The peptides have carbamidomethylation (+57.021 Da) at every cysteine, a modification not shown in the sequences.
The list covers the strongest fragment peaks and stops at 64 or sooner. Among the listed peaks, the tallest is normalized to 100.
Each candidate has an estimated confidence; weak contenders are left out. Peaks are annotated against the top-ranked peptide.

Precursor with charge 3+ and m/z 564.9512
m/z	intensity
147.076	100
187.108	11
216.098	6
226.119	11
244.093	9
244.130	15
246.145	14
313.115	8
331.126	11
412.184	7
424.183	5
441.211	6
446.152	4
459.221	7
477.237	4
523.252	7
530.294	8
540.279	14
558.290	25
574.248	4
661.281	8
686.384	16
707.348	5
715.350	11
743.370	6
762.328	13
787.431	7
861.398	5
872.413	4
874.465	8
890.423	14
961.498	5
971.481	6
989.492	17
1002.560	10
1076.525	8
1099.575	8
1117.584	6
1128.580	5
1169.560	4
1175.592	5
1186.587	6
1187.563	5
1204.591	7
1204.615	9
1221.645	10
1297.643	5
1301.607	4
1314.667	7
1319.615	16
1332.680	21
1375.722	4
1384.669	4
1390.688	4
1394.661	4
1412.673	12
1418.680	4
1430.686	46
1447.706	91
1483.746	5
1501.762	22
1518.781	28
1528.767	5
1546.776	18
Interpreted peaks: 147.076 y1 +Q | 246.145 y2 +V | 244.130 b2 +KD | 459.221 b4 +QS | 558.290 b5 +V | 686.384 b6 +K | 787.431 b7 +T | 874.465 b8 +S | 1002.560 b9 +K | 1117.584 b10 +D | 1204.615 b11 +S | 1332.680 b12 +Q | 1447.706 b13 +D | 1546.776 b14 +V | 226.119 b2-H2O | 441.211 b4-H2O | 540.279 b5-H2O | 1099.575 b10-H2O | 1314.667 b12-H2O | 1430.686 b13-NH3 | 715.350 b13-H2O 2+ | 1528.767 b14-H2O | 530.294 a5 | 1518.781 a14 | 187.108 int(SV) | 216.098 int(QS) | 244.093 int(DQ) | 313.115 int(DQS-H2O) | 331.126 int(DQS) | 446.152 int(DSQD)
Leading candidate: KDQSVKTSKDSQDVQ, confident
Monoisotopic mass: 1691.8326 Da
Backbone bonds with an ion: 12 of 14
Species: Caenorhabditis elegans
Observed mass: 1691.832 Da
Termini: one end was not made by the enzyme
Order taken from the database: K1-D2, Q3-S4

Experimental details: Derived from Caenorhabditis elegans. Recorded for this sample: strain: syp-4::ha(ie29); gfp::cosa-1(meIs8); genotype: HA-tagged SYP-4, GFP-tagged COSA-1; material: meiotic nuclei from germline; time: young adult (48 hours after L1); medium: peptone-enriched nematode growth medium with E. coli OP50; treatment: bait: anti-HA antibody (SYP-4::HA); extract: anti-HA immunoprecipitation, in-gel digestion. The peptides come from proteins digested with chymotrypsin.